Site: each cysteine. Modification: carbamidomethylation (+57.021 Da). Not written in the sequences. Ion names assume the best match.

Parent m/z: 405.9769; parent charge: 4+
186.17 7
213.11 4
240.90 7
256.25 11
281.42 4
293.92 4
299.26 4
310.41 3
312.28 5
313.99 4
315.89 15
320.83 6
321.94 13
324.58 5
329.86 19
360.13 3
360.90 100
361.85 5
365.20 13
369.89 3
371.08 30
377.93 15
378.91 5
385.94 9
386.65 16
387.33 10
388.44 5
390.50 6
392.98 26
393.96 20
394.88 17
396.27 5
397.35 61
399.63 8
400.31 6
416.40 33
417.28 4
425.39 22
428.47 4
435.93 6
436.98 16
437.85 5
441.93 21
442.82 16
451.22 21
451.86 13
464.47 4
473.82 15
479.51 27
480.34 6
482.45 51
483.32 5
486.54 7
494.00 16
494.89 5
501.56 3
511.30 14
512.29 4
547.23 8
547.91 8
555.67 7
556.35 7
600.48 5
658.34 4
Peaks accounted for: y6 2+ (360.90) | y8 2+ +NE (482.45) | y9 3+ +F (371.08) | y12 3+ +LPD (479.51) | b2 +GK (186.17) | b3 +L (299.26) | b4 +P (396.27) | b5 +D (511.30) | b5 2+ (256.25) | b6 +F (658.34) | b6 2+ (329.86) | b7 2+ +N (386.65) | b8 2+ +E (451.22) | y7-H2O 2+ (416.40) | b7-H2O 2+ (377.93) | y3 or y7 2+ (425.39) | b5 isotope (512.29)
Putative peptide: GKLPDFNEPVVLHR
How sure: confident, 99%
Modified residues: none | Chemical formula: C74H117N21O20 | Error: +0.1 ppm | Intensity explained: 46% | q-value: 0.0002 | Measured neutral mass: 1619.878 Da | Order not shown by the fragments: G1-K2, P9-R14

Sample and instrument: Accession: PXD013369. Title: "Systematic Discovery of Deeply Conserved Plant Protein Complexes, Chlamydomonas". Sampled organism(s): Chlamydomonas reinhardtii. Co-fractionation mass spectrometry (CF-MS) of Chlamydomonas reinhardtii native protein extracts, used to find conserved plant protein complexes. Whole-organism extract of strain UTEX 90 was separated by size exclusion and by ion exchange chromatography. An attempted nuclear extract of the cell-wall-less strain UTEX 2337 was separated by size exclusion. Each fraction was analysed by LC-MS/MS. Native lysis (liquid N2 grinding, freeze-thaw, NP40 buffer, sonication) or CelLytic PN nuclear extraction; SEC (BioSep-SEC-s4000) or mixed-bed ion exchange (PolyWAX-PolyWAX-PolyCAT); trypsin digestion (SP3 or in solution); C18 desalting; 75 min topspeed CID LC-MS/MS on Orbitrap Fusion or Fusion Lumos. Digestion: trypsin. Fragments were measured at unit resolution, so match them within 0.5 m/z.